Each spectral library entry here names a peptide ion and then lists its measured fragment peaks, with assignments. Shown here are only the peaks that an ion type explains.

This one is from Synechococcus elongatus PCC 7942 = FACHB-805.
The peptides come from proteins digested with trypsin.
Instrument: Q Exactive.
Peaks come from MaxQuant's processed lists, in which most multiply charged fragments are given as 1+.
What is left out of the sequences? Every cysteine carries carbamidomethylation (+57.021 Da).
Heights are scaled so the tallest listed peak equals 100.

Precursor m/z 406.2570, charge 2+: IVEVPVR
175.119 33 y1+
185.165 75 a2+
213.160 19 b2+
354.214 15 y3-NH3+
371.239 28 y3+
470.307 31 y4+
581.339 6 y5-H2O+
599.351 100 y5+
698.419 26 y6+
Confidence in the match: 0.99

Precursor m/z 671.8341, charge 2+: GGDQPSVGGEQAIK
115.050 32 b2+
129.103 65 y1-H2O+
130.086 61 y1-NH3+
147.112 68 y1+
202.083 38 a3+
226.082 11 int GGE-H2O
230.077 100 b3+
244.093 39 int GGE
330.142 11 a4+
331.237 9 y3+
358.135 12 b4+
702.382 70 y7+
801.443 15 y8+
888.474 21 y9+
985.533 67 y10+
Confidence in the match: 0.99

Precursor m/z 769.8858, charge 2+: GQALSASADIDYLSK
129.102 10 y1-H2O+
130.086 7 y1-NH3+
131.081 9 int SA-CO
136.076 55 Y immonium
141.066 17 int SA-H2O
147.113 14 y1+
157.134 27 int AL-CO
159.076 29 int SA
169.061 17 b2-NH3+
183.114 6 int LS-H2O
185.128 13 int AL
186.087 74 b2+
187.071 100 int AD
201.124 15 int LS
212.103 11 int ASA-H2O
230.114 6 int ASA
234.145 27 y2+
240.099 6 b3-NH3+
254.150 15 int ALS-H2O
257.125 80 b3+
272.160 10 int ALS
274.103 12 int SAD
279.098 8 int DY
343.197 11 int ALSA
345.141 10 int ASAD
347.229 19 y3+
392.184 10 int IDY
510.292 35 y4+
625.318 18 y5+
738.399 12 y6+
853.438 7 y7+
924.466 18 y8+
1011.499 50 y9+
1169.571 90 y11+
1282.653 7 y12+
Confidence in the match: 0.99

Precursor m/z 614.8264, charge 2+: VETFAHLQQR
110.071 71 H immonium
112.087 18 R-NH3 immonium
120.081 48 F immonium
158.092 19 y1-NH3+
175.119 82 y1+
201.124 75 a2+
221.129 21 int TF-CO
229.119 78 b2+
249.122 12 int TF
312.156 16 b3-H2O+
330.165 34 b3+
431.236 30 y3+
544.321 36 y4+
681.381 69 y5+
752.412 100 y6+
1000.516 23 y8+
Confidence in the match: 0.99